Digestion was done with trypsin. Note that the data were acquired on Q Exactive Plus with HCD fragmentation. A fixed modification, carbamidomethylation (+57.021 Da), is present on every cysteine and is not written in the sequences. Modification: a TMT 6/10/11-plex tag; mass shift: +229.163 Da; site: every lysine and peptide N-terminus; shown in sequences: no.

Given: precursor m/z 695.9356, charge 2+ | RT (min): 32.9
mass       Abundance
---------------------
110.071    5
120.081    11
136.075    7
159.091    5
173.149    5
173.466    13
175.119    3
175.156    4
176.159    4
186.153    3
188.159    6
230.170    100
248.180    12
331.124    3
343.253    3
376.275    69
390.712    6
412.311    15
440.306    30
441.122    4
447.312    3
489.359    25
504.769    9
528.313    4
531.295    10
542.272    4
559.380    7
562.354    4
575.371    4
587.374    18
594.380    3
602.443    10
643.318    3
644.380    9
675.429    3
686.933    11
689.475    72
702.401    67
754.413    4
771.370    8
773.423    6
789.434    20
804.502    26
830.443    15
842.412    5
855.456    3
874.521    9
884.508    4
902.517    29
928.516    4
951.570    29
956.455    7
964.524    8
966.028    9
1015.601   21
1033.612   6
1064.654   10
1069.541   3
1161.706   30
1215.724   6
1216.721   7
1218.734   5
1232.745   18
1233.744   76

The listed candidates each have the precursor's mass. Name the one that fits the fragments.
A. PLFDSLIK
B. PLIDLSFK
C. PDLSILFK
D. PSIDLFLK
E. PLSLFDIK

A, namely PLFDSLIK. b and y ions matched to peaks: 13 for A, 5 for B, 3 for C, 5 for D and 7 for E.

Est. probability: 0.99
Peak identities:
mz,ion
120.081,immonium F
230.170,intact tag
376.275,y1
412.311,a2
440.306,b2
489.359,y2
559.380,a3
587.374,b3
602.443,y3
686.933,prec-H2O²⁺
689.475,y4
702.401,b4
789.434,b5
804.502,y5
874.521,a6
884.508,b6-H2O
902.517,b6
951.570,y6
1015.601,b7
1064.654,y7